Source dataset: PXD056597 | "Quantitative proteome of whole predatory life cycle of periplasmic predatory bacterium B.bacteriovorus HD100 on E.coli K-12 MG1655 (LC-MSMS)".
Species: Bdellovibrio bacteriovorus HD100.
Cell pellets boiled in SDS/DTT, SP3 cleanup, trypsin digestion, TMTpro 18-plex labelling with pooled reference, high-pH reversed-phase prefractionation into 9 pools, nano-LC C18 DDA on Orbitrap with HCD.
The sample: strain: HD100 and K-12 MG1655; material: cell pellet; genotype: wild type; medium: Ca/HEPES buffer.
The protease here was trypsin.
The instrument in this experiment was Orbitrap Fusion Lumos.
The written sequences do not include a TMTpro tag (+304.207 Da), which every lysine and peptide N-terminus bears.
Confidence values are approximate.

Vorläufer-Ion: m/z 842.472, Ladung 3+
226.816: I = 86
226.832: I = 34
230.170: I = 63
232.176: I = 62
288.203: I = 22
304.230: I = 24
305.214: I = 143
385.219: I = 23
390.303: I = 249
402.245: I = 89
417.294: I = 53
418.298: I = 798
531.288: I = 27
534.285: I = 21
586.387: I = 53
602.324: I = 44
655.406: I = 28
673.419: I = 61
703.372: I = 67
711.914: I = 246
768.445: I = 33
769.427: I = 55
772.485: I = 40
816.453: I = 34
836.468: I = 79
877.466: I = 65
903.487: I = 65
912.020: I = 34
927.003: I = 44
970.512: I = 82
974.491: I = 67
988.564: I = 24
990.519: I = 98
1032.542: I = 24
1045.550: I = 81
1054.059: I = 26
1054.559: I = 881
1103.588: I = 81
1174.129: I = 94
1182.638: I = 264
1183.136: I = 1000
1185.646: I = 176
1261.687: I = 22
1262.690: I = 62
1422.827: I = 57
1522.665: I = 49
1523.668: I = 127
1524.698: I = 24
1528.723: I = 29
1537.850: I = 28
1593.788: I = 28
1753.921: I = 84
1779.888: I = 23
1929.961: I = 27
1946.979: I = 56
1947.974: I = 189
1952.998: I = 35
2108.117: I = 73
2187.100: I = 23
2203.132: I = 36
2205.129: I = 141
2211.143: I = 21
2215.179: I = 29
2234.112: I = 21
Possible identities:
* LPASVSEDKSSLTAENLR (prob. 99%)
Elemental formula: C96[13C]14H187N25[15N]4O37
Monoisotopic mass: 2524.3994 Da
Matched intensity: 56%
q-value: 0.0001
From protein: Type II secretion system protein GspG C-terminal domain-containing protein (Bd0224, Q6MR74)
Protein positions: 99-116
Stretches of unproven order: P2-A3, S6-E7, L17-R18
Peak labels: 288.203 y2, 402.245 y3, 531.288 y4, 602.324 y5, 703.372 y6, 816.453 y7, 903.487 y8, 990.519 y9, 1422.827 y10, 711.914 y10^2, 1537.850 y11, 769.427 y11^2, 1753.921 y13, 877.466 y13^2, 927.003 y14^2, 970.512 y15^2, 2108.117 y17, 1054.559 y17^2, 418.298 b1, 586.387 b3, 673.419 b4, 772.485 b5, 988.564 b7, 1103.588 b8, 768.445 b9^2, 912.020 b12^2, 385.219 y3-17, 1045.550 y17-18^2, 655.406 b4-18, 390.303 a1, 836.468 prec-18^3, 305.214 cleaved tag